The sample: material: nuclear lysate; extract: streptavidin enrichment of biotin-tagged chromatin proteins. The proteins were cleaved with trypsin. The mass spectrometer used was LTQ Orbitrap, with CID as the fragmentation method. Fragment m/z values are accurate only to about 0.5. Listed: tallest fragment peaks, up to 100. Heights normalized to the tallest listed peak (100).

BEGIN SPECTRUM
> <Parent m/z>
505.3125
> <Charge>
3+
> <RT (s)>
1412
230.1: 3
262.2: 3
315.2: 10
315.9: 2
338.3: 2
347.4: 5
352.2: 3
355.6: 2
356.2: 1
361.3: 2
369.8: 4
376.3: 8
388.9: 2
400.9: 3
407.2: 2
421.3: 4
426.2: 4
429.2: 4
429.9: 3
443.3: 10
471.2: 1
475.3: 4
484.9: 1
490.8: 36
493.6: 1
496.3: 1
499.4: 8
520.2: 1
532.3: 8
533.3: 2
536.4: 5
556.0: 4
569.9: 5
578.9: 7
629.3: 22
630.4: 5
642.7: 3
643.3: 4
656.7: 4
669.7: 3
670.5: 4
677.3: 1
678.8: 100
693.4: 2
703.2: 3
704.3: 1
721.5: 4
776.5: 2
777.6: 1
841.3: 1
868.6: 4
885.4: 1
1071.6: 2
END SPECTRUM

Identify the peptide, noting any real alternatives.
1) [TMT6plex]-GRPPTFPGVK[TMT6plex]	99%

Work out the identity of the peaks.
| m/z | ion |
|---|---|
| 629.3 | y4 |
| 315.2 | y4(2+) |
| 443.3 | b2 or b6(2+) |
| 532.3 | y3 |
| 376.3 | y1 |
| 536.4 | y8(2+) |
| 630.4 | y4 iso1 |
| 569.9 | b9(2+) |
| 475.3 | y2 |
| 369.8 | b5(2+) |
| 426.2 | b2-17 |
| 776.5 | y5 |
| 533.3 | y3 iso1 |
| 1071.6 | y8 |
| 777.6 | y5 iso1 |

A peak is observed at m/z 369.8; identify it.
The m/z 369.8 peak is b5(2+), meaning the first 5 residues (GRPPT), charge 2+.

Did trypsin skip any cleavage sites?
No site was missed.